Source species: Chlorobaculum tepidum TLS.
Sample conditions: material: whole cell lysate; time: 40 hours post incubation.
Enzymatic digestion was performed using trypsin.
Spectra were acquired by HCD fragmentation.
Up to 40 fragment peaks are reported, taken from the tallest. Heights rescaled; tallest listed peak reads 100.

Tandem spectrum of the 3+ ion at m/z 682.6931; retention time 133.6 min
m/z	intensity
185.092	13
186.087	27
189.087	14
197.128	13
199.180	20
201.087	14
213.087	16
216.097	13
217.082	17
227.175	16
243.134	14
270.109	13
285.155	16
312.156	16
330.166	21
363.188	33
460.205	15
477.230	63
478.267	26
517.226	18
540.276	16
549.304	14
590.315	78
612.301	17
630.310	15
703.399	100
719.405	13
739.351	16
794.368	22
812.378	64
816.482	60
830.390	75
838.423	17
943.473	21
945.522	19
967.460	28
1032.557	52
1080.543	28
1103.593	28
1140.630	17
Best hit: EALKADDSIASELLLNSEK [very strong]
Modified residues: none | Molecular formula: C87H148N22O34 | Error: +2.3 ppm | Share of listed intensity explained: 67% | Source protein: Isochorismate synthase MenF (menF, Q8KBE9) | Residues the ladder does not order: E1-A2, L3-S8, S17-K19
Explained peaks: y3 (363.188) | y4 (477.230) | y5 (590.315) | y6 (703.399) | y7 (816.482) | y8 (945.522) | y9 (1032.557) | y10 (1103.593) | b2 (201.087) | b8 (830.390) | b9 (943.473) | y4-NH3 (460.205) | b8-H2O (812.378) | internal SE-CO (189.087) | internal LL-CO (199.180) | internal SE (217.082) | internal LL (227.175) | internal EL (243.134) | internal SEL-H2O (312.156) | internal SEL (330.166)